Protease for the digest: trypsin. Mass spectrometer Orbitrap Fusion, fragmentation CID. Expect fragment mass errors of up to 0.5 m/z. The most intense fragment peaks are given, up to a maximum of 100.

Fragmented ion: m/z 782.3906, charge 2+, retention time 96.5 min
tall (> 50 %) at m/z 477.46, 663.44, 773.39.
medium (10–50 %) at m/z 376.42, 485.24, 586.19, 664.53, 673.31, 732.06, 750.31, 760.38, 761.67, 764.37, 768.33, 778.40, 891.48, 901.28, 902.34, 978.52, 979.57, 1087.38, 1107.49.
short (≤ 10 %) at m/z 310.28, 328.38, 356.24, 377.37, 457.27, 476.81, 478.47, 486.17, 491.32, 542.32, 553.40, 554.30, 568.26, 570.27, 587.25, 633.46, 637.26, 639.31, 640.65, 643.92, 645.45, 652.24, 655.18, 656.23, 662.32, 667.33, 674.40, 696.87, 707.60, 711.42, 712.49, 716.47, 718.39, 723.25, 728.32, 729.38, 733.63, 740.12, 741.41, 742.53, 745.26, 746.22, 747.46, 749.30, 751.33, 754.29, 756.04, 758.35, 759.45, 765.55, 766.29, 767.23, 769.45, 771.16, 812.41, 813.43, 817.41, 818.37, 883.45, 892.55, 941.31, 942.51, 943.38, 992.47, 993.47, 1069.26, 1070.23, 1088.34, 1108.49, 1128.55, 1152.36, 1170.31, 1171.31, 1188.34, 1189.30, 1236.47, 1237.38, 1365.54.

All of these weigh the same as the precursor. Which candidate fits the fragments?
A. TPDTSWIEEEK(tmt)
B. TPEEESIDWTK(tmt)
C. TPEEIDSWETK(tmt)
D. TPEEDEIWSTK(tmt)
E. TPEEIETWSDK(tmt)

TPEEESIDWTK(tmt), candidate B.

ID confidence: 99%
Peaks accounted for:
ion	m/z
y1	376.42
y1 isotope	377.37
b4	457.27
y2	477.46
y2 isotope	478.47
b5-H2O	568.26
b5	586.19
b5 isotope	587.25
b6-H2O	655.18
b6-H2O isotope	656.23
y3	663.44
y3 isotope	664.53
b6	673.31
b6 isotope	674.40
y10++	732.06
y4-H2O	760.38
b7-H2O	768.33
b7-H2O isotope	769.45
parent-H2O++	773.39
y4	778.40
b8-H2O	883.45
y5	891.48
y5 isotope	892.55
b8	901.28
b8 isotope	902.34
y6	978.52
y6 isotope	979.57
b9-H2O	1069.26
b9-H2O isotope	1070.23
b9	1087.38
b9 isotope	1088.34
y7	1107.49
y7 isotope	1108.49
b10	1188.34
b10 isotope	1189.30